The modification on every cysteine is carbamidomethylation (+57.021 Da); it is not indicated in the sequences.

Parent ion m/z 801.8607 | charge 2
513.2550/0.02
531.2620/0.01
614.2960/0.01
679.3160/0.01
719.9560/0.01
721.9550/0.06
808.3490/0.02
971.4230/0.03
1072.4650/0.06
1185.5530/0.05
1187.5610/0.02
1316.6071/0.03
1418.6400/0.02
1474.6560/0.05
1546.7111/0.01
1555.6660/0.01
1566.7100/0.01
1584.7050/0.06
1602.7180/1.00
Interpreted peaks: 1602.7180 (p) | 1072.4650 (y8) | 1474.6560 (y12) | 1185.5530 (y9) | 971.4230 (y7) | 1316.6071 (y10) | 808.3490 (y6) | 513.2550 (b6-H2O) | 614.2960 (b7-H2O) | 679.3160 (y5) | 531.2620 (b6)
Ranking:
- GAGTMLTYEDKECK | 99%
Precursor error: +0.2 ppm
Cleavages seen: 7 of 13
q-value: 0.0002

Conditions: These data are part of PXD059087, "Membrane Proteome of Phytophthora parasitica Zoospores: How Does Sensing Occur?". The sample was sourced from Phytophthora nicotianae. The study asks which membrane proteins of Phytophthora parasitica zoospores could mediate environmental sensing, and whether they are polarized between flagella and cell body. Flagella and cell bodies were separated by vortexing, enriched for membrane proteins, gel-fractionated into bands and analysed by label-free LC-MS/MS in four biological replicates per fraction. Flagella and cell bodies separated, membrane proteins enriched (Mem-PER kit), SDS-PAGE gel bands trypsin-digested, C18 desalted; nanoElute C18 Aurora column, timsTOF Pro, positive DDA-PASEF, PEAKS label-free quantification. Sample conditions: material: zoospore flagella membrane fraction; time: zoospore stage; medium: V8 liquid medium, then 2% water agar for 7 days, zoospores released in water; extract: membrane-enriched (Mem-PER), SDS-PAGE gel band in-gel tryptic digest. The protein sample was treated with trypsin for digestion. Recorded on timsTOF Pro.